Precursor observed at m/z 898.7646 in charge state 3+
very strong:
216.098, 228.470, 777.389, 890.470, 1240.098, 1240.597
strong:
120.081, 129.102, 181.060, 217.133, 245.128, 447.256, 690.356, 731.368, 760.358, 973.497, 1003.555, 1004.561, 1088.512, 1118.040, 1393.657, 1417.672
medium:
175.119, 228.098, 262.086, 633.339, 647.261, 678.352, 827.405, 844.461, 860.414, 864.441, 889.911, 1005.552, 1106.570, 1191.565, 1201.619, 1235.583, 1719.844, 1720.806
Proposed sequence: SQPFSGEEISSKSELDELQEEVAR
Confidence: good, 90%
Modifications: none
Chemical formula: C113H180N30O46
Precursor error: +1.9 ppm
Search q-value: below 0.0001
Source protein: Ubiquitin carboxyl-terminal hydrolase 54 (USP54, Q70EL1)
Protein positions: 727-750
Species: Homo sapiens
Order taken from the database: S1-Q2, S5-I9, S10-K12, S13-E14, Q19-A23
Interpreted peaks:
m/z 120.081: F immonium
m/z 175.119: y1
m/z 216.098: b2
m/z 731.368: y6
m/z 844.461: y7
m/z 860.414: y15^2
m/z 973.497: y8
m/z 1088.512: y9
m/z 1118.040: y20^2
m/z 1191.565: y21^2
m/z 1201.619: y10
m/z 1240.098: y22^2
m/z 1240.597: y22^2 M+1
m/z 1417.672: y12
m/z 1719.844: y15

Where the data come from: The biological source of the sample is Homo sapiens. Sample conditions: strain: HEK-293T; material: nuclear extract; extract: mNeonGreen-Trap immunoprecipitation. Digest: trypsin. Which instrument and fragmentation? Orbitrap Exploris 480 and HCD.